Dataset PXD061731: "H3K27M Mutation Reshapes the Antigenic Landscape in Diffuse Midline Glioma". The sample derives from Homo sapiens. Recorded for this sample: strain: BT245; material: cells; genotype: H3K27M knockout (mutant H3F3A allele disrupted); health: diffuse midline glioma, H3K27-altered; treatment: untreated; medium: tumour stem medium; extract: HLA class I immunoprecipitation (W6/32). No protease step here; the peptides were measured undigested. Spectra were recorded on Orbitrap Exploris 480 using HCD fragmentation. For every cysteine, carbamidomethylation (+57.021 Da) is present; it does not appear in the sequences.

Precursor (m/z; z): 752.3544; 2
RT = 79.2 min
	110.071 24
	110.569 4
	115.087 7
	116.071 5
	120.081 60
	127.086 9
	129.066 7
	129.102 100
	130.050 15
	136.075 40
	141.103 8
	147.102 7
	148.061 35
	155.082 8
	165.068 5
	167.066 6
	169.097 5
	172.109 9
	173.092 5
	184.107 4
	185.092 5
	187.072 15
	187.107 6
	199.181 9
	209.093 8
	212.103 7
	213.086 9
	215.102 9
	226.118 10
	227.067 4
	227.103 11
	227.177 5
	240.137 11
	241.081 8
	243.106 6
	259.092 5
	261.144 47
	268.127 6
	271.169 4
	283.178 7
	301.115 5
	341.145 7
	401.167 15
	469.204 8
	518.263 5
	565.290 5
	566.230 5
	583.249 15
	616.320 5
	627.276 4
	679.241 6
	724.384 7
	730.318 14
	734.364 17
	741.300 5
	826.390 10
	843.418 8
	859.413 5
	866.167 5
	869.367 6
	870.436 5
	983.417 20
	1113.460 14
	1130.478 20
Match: ADVDPENQNFLLE
ID confidence: very high, 99%
Other contenders: none
Molecular formula: C65H98N16O25
Error: +3.6 ppm
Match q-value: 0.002
Taxon: Homo sapiens
Measured neutral mass: 1502.694 Da
Stretches of unproven order: A1-D2, V3-D4, P5-N7
Marked peaks:
m/z 120.081: imm F
m/z 130.050: y1-H2O
m/z 148.061: y1
m/z 187.072: b2
m/z 261.144: y2
m/z 268.127: b3-H2O
m/z 341.145: internal PEN
m/z 401.167: b4
m/z 469.204: internal PENQ
m/z 583.249: internal PENQN
m/z 730.318: internal PENQNF
m/z 741.300: b7
m/z 869.367: b8
m/z 983.417: b9
m/z 1113.460: b10-NH3
m/z 1130.478: b10